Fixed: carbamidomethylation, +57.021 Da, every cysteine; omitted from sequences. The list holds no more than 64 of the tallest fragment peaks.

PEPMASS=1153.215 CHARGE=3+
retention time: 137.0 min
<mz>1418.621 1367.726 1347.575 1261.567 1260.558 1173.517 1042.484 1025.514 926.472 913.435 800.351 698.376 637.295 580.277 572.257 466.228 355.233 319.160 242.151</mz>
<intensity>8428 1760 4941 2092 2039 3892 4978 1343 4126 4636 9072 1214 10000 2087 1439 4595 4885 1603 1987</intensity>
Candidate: ILQLDDLDITNLEQSNDVASSMELYGNFGDK (99%)
Modifications: none
Molecular formula: C148H233N37O56S
Bond coverage: 15 of 30
Stretches of unproven order: I1-Q3, L4-D6, L7-D8, I9-L12, E13-V18, G29-K31
Assignments: y3 +GDK (319.160) | y4 +F (466.228) | y5 +N (580.277) | y6 +G (637.295) | y7 +Y (800.351) | y8 +L (913.435) | y9 +E (1042.484) | y10 +M (1173.517) | y11 +S (1260.558) | y12 +S (1347.575) | y13 +A (1418.621) | b3 +ILQ (355.233) | b6 +LDD (698.376) | b8 +LD (926.472) | b12 (1367.726) | LQ internal (242.151) | y11 13C (1261.567)

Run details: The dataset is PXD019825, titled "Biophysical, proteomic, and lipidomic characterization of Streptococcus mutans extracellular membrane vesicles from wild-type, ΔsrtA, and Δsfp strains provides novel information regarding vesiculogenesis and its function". The sample was prepared from Streptococcus mutans serotype C. The sample: material: cytoplasmic membrane; medium: Terleckyj defined medium; genotype: sfp deletion. Digestion protease: trypsin. The instrument in this experiment was Q Exactive HF.